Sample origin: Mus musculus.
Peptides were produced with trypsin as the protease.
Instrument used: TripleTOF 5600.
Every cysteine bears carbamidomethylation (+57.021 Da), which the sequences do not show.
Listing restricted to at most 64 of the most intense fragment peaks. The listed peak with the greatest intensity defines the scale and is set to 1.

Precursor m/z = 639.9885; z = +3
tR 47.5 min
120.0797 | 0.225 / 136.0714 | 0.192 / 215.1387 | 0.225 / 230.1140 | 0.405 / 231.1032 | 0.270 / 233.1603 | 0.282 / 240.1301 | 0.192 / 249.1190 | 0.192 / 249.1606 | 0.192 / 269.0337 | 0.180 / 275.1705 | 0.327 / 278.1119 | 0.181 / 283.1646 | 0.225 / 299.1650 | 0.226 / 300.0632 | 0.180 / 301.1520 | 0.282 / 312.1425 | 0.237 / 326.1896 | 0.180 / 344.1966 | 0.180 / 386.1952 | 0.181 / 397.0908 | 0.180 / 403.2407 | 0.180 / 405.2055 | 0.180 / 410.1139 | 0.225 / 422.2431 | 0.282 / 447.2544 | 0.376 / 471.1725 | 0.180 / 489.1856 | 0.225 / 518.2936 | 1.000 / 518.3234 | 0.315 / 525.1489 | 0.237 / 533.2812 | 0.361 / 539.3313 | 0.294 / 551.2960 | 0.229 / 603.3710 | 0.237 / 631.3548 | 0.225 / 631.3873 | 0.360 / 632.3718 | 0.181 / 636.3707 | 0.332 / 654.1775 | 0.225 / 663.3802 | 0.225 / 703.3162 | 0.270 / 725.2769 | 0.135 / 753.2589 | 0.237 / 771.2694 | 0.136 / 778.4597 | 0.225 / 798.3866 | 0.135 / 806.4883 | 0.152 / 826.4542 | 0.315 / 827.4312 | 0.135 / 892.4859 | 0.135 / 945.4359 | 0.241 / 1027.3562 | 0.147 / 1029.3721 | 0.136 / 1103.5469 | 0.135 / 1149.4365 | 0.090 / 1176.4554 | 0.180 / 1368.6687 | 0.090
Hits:
1. ITTEEEIEFYIQQFK, probability 99%
Modified residues: none
Backbone bonds with an ion: 7 of 14
From protein: Bifunctional epoxide hydrolase 2 (Ephx2, P34914)
Position in protein: 440-454
Neutral mass: 1916.944 Da
Interpreted peaks:
- 422.2431: y3
- 663.3802: y5
- 826.4542: y6
- 215.1387: b2
- 703.3162: b6
- 945.4359: b8
- 1368.6687: b11
- 405.2055: y3-NH3
- 533.2812: y4-NH3
- 798.3866: b7-H2O
- 120.0797: immonium F